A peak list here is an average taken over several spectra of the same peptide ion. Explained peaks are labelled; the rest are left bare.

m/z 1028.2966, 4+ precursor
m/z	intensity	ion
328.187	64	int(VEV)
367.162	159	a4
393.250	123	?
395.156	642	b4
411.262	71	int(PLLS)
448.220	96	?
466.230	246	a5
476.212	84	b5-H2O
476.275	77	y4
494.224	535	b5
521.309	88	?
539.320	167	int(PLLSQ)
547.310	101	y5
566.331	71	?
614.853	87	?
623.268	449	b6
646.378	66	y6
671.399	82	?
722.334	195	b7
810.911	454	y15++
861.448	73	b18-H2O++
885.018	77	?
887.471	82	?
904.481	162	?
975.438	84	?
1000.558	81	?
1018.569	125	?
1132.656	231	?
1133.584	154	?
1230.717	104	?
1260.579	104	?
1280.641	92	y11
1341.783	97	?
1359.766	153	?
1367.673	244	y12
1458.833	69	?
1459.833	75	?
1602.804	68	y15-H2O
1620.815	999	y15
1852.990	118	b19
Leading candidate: Q(-17.03)PGEVEVPVIGGHSGVTILPLLSQVPGVSFTEQEVADLTK
ID confidence: 90%
PTMs: cyclisation to pyroglutamate on Q1
Formula: C185H297N45O60
Share of listed intensity explained: 70%
Source protein: Malate dehydrogenase (mdh, P61889)
Residues: 165-204

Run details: The origin of the sample is Escherichia coli. Precursors were fragmented using HCD.